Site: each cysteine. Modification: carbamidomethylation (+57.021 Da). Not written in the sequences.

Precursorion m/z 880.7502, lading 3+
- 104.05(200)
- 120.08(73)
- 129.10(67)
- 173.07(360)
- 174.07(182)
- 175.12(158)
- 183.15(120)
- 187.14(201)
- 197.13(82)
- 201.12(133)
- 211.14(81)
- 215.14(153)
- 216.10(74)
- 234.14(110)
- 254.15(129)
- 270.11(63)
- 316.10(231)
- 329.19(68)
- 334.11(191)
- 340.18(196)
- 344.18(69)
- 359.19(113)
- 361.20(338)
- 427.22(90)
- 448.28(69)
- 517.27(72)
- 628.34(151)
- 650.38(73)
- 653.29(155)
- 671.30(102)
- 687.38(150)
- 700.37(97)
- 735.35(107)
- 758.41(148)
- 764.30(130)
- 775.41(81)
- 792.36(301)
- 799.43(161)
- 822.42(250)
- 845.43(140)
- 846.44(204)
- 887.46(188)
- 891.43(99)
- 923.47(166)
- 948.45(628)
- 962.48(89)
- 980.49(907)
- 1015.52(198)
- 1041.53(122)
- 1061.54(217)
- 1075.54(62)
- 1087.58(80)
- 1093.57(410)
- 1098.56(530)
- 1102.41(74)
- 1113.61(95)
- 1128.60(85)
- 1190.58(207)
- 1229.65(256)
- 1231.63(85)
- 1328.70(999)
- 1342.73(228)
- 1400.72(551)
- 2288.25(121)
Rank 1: TLEECMPGDSVGASILGTGDTTTLSK 0.90
Formula: C108H182N28O44S2 | Cleavages seen: 9 of 25 | Measured neutral mass: 2639.229 Da | Residues the ladder does not order: T1-L2, E4-M6, P7-I15, G19-T22, T23-L24, S25-K26
Assigned peaks: 234.14 = y2; 448.28 = y4; 822.42 = y8; 923.47 = y9; 980.49 = y10; 1093.57 = y11; 215.14 = b2; 344.18 = b3; 764.30 = b6; 129.10 = y1-H2O; 962.48 = y10-H2O; 197.13 = b2-H2O; 1102.41 = b10-H2O; 187.14 = a2; 216.10 = internal-GAS; 270.11 = internal-PGD; 104.05 = M immonium

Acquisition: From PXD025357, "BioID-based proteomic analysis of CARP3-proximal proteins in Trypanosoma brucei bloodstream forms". Material from Trypanosoma brucei was analysed. Experimental condition: material: cells; time: bloodstream form. The protein sample was treated with trypsin for digestion. Acquisition instrument: Q Exactive. Where isotope peaks gave a fragment's charge, it was converted to its singly charged m/z.